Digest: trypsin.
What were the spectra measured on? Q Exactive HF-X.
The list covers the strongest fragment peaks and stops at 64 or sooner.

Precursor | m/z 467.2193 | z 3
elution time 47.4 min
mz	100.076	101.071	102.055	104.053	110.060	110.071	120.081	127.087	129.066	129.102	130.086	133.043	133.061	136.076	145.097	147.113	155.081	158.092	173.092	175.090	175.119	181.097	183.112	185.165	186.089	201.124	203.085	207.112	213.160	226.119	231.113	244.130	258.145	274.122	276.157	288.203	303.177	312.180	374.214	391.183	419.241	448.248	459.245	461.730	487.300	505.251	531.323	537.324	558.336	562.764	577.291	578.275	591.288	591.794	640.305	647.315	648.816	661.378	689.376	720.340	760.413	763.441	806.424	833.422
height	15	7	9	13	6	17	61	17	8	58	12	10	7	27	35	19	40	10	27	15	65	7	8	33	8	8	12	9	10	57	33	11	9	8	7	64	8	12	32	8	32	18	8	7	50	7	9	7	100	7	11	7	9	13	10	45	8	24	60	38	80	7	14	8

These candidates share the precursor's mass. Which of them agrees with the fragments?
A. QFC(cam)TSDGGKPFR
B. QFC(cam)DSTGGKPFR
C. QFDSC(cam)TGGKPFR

Choose C, QFDSC(cam)TGGKPFR. Matches (b and y ions) = 4 for A, 4 for B and 6 for C.

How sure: near certain
Matched peaks:
m/z 101.071: a1
m/z 120.081: imm(F)
m/z 133.043: imm(C(cam))
m/z 158.092: y1-NH3
m/z 175.119: y1
m/z 419.241: y3
m/z 461.730: y8++
m/z 505.251: y9++
m/z 562.764: y10++
m/z 661.378: y6